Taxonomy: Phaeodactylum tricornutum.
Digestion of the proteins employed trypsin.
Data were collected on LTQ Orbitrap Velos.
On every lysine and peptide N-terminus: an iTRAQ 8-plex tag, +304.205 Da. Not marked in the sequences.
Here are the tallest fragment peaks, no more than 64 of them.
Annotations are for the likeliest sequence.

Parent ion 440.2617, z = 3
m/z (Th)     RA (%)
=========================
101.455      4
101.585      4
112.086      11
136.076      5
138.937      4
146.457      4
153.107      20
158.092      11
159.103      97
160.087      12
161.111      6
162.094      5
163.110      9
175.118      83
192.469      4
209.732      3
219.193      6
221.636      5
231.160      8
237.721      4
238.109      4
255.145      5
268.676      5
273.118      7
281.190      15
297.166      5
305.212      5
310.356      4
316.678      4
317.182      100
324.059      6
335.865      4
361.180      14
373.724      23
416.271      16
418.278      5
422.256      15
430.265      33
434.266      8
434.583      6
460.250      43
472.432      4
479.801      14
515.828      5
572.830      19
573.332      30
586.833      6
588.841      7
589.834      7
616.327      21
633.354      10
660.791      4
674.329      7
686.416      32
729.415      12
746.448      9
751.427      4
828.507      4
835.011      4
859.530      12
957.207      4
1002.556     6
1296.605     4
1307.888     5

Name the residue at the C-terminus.
Arginine (R).

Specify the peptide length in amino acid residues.
Residue count: 9.

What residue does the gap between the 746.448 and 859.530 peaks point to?
The residue mass of leucine or isoleucine (L/I) is 113.084, which matches the gap of 113.082.

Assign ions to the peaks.
175.118 → y1 +R
361.180 → y3 +AD
460.250 → y4 +V
573.332 → y5 +I
686.416 → y6 +L
231.160 → b1²⁺ +R
633.354 → b3 +GD
317.182 → b3²⁺
746.448 → b4 +L
373.724 → b4²⁺
859.530 → b5 +I
430.265 → b5²⁺
479.801 → b6²⁺ +V
572.830 → b8²⁺ +AD
158.092 → y1-NH3
273.118 → y2-NH3
616.327 → b3-NH3
729.415 → b4-NH3
434.583 → parent-NH3³⁺
112.086 → immonium R-NH3
305.212 → intact tag

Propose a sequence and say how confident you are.
RGDLIVADR 99%

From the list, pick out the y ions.
y1, y3, y4, y5 and y6.

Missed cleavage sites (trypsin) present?
The enzyme failed to cut after R1, giving a count of 1.

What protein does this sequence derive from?
serine C-palmitoyltransferase (PHATR_41807, B5Y5K0), residues 101 to 109.